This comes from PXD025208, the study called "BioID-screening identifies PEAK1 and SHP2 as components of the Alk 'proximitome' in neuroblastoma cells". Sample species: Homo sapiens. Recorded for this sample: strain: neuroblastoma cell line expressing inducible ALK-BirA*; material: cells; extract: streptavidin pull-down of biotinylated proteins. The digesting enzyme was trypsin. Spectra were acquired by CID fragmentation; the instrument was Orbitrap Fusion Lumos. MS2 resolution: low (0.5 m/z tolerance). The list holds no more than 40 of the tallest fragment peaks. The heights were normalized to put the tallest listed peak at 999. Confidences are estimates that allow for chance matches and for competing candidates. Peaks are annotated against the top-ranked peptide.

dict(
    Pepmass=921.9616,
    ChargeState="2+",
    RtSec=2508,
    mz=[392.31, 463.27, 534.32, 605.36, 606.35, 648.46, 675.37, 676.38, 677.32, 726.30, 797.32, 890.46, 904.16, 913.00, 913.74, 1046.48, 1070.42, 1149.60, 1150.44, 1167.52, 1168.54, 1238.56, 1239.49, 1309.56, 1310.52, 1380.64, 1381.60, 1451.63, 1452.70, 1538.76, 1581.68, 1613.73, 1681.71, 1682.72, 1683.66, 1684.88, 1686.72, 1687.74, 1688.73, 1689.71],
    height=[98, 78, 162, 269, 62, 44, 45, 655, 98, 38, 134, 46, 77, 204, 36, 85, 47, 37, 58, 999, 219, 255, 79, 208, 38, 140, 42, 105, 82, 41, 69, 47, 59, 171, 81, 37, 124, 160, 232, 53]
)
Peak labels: y6 = 726.30, y7 +A = 797.32, y10 +GSE = 1070.42, y11 +P = 1167.52, y12 +A = 1238.56, y13 +A = 1309.56, y14 +A = 1380.64, y15 +A = 1451.63, b1 +(tmtpro)-S = 392.31, b2 +A = 463.27, b3 +A = 534.32, b4 +A = 605.36, b5 +A = 676.38, b9 = 1046.48, b14 = 1581.68, y11-H2O = 1149.60, y11-NH3 = 1150.44, a5 = 648.46, precursor-H2O(2+) = 913.00, b4 M+1 = 606.35, b5 M+1 = 677.32, y11 M+1 = 1168.54, y12 M+1 = 1239.49, y13 M+1 = 1310.52, y14 M+1 = 1381.60
Call: (tmtpro)-SAAAAPGSEASFTESR - 99%
Elemental formula: C71[13C]7H124N20[15N]2O29
Theoretical neutral mass: 1841.9080 Da
Precursor error: +0.3 ppm
Bond coverage: 9 of 15
Protein: Zinc finger protein 608 (ZNF608, Q9ULD9)
Precursor neutral mass: 1841.909 Da
Order not shown by the fragments: G7-E9, S11-E14, S15-R16